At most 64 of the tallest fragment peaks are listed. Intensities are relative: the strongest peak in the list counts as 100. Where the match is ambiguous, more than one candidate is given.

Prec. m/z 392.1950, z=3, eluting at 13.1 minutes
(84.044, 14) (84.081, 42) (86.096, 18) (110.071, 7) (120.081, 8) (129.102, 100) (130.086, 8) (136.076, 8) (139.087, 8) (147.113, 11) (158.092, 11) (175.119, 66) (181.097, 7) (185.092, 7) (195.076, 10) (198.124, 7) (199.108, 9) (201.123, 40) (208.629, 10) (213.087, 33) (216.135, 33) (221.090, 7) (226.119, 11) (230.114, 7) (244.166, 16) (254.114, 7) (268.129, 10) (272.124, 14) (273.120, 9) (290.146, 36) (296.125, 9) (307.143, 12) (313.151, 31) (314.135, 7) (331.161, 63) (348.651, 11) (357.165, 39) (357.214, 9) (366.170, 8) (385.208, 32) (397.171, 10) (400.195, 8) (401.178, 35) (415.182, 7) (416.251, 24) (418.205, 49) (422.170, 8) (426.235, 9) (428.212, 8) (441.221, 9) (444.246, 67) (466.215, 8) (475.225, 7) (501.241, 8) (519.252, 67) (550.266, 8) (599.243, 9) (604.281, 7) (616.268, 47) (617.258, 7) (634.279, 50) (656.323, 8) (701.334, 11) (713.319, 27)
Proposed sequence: SKDIPDTQDR, 98%
Mods: none
Elemental formula: C47H79N15O20
Theoretical neutral mass: 1173.5626 Da
Precursor error: +0.5 ppm
Explained intensity: 66%
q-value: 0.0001
Taxon: Pisum sativum
Observed mass: 1173.563 Da
Residues the ladder does not order: S1-K2
Fragment ions:
(84.044, 14)(Imm-Q-NH3) (84.081, 42)(Imm-K-NH3) (86.096, 18)(Imm-L/I) (110.071, 7)(n/a) (120.081, 8)(n/a) (129.102, 100)(n/a) (130.086, 8)(n/a) (136.076, 8)(n/a) (139.087, 8)(n/a) (147.113, 11)(n/a) (158.092, 11)(y1-NH3) (175.119, 66)(y1) (181.097, 7)(n/a) (185.092, 7)(internal-PD-CO) (195.076, 10)(n/a) (198.124, 7)(b2-H2O) (199.108, 9)(b2-NH3) (201.123, 40)(n/a) (208.629, 10)(n/a) (213.087, 33)(internal-PD) (216.135, 33)(b2) (221.090, 7)(n/a) (226.119, 11)(n/a) (230.114, 7)(internal-TQ) (244.166, 16)(n/a) (254.114, 7)(n/a) (268.129, 10)(n/a) (272.124, 14)(n/a) (273.120, 9)(y2-NH3) (290.146, 36)(y2) (296.125, 9)(n/a) (307.143, 12)(n/a) (313.151, 31)(b3-H2O) (314.135, 7)(b3-NH3) (331.161, 63)(b3) (348.651, 11)(n/a) (357.165, 39)(y6-H2O^2+) (357.214, 9)(internal-KDI) (366.170, 8)(y6^2+) (385.208, 32)(n/a) (397.171, 10)(n/a) (400.195, 8)(y3-H2O) (401.178, 35)(y3-NH3) (415.182, 7)(n/a) (416.251, 24)(a4) (418.205, 49)(y3) (422.170, 8)(n/a) (426.235, 9)(b4-H2O) (428.212, 8)(n/a) (441.221, 9)(n/a) (444.246, 67)(b4) (466.215, 8)(n/a) (475.225, 7)(n/a) (501.241, 8)(y4-H2O) (519.252, 67)(y4) (550.266, 8)(n/a) (599.243, 9)(n/a) (604.281, 7)(n/a) (616.268, 47)(y5-H2O) (617.258, 7)(y5-NH3) (634.279, 50)(y5) (656.323, 8)(b6) (701.334, 11)(n/a) (713.319, 27)(y6-H2O)

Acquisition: Sampled organism(s): Lathyrus oleraceus. The study asks how lipids move from the chloroplast envelope to the thylakoid membrane, testing for direct membrane contacts. Pea chloroplast membranes were split into inner envelope and thylakoid fractions and then separated on continuous sucrose gradients. Serial gradient fractions were profiled by proteomics to find proteins enriched in an intermediate-density membrane population. Sample details: material: chloroplast membrane fraction; extract: sucrose gradient membrane fraction, in-gel tryptic digest. The digestion used trypsin. Spectrometer: Orbitrap Eclipse.